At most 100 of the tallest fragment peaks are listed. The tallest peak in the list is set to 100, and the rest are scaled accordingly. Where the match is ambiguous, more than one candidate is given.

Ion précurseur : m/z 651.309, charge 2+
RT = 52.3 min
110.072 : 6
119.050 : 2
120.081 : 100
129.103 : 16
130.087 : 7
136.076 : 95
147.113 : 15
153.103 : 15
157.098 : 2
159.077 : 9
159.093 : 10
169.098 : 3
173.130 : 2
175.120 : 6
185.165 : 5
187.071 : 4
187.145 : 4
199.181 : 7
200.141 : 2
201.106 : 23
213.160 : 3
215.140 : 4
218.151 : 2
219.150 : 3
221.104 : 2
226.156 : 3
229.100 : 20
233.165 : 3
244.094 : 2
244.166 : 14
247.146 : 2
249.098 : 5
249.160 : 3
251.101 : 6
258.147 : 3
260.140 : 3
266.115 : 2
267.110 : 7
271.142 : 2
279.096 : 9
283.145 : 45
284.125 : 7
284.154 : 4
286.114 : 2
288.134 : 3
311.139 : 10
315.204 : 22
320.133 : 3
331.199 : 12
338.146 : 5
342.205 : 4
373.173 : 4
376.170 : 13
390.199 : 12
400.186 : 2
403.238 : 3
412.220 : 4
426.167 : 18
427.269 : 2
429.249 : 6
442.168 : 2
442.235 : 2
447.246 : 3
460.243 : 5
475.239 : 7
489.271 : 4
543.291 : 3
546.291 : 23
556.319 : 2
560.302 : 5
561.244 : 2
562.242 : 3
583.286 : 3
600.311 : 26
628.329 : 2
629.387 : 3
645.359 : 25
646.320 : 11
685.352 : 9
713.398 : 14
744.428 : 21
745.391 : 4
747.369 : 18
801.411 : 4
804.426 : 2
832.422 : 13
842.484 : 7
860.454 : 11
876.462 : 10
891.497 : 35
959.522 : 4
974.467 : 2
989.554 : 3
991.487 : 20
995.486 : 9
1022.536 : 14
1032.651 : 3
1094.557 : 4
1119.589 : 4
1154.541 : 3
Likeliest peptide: FYDYIGNNPAK
How sure: 99%
Modified residues: none; Intensity explained: 46%; Cleavages seen: 10 of 10; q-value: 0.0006; Specificity: one end was not made by the enzyme
Peak annotations: {"imm(F)": 120.081, "y1-H2O": 129.103, "y1-NH3": 130.087, "imm(Y)": 136.076, "y1": 147.113, "internal PA": 169.098, "y2-H2O": 200.141, "y2": 218.151, "internal YD-CO": 251.101, "internal YD": 279.096, "a2": 283.145, "internal GNN": 286.114, "b2": 311.139, "y3": 315.204, "y4-NH3": 412.220, "b3": 426.167, "y4": 429.249, "y5": 543.291, "y6-NH3": 583.286, "y6": 600.311, "y7": 713.398, "y8": 876.462, "y9-NH3": 974.467, "y9": 991.487, "y10": 1154.541}

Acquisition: The peptides come from proteins digested with trypsin. Frag. method: HCD.